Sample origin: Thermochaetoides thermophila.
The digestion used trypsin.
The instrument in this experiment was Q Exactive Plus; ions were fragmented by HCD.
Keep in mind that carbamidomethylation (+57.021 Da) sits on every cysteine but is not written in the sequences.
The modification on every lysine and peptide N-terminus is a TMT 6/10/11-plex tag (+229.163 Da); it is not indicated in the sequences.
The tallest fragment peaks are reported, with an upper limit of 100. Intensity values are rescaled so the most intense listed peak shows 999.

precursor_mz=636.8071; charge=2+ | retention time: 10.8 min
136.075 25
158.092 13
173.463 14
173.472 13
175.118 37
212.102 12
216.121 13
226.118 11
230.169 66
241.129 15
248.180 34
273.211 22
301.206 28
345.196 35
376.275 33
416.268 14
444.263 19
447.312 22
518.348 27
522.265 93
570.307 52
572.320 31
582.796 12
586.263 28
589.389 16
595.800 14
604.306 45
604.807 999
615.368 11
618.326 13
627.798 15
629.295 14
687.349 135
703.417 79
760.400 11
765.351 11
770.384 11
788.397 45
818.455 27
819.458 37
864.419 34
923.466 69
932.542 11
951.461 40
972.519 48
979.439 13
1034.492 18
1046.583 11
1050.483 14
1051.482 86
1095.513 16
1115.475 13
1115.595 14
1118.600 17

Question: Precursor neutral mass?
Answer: (m/z − 1.00728) × 2 = 1271.600 Da.

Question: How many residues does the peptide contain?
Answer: Peptide length = 8 residues.

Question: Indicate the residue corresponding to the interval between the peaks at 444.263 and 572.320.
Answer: Subtraction gives 128.057, which matches the residue mass of glutamine (Q) (128.059).

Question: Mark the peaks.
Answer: y1 +R 175.118; y4 +TYM[+15.9949] 586.263; b1 +D 345.196; b2 +V 444.263; b3 +Q 572.320; b4 +D 687.349; b5 +T 788.397; b6 +Y 951.461; y1-17 158.092; y4-64 522.265; y6-64 765.351; y7-64 864.419; b5-18 770.384; b7-64 1034.492; a2 416.268; a5 760.400; a6 923.466; precursor-64^2+ 604.807; precursor-18^2+ 627.798; imm Y 136.075; intact tag 230.169

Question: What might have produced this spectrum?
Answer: DVQDTYM[+15.9949]R
Confidence in the match: 99%

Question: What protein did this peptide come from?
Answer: Hsp90 chaperone protein kinase-targeting subunit (CTHT_0026190, G0S6B8, Chaetomium thermophilum), residues 344 to 351.

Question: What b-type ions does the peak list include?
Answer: b1, b2, b3, b4, b5 and b6.

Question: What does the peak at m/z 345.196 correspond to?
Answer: At m/z 345.196 the ion is b1, which denotes the first residue (D), charge 1+.

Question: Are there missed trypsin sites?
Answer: No.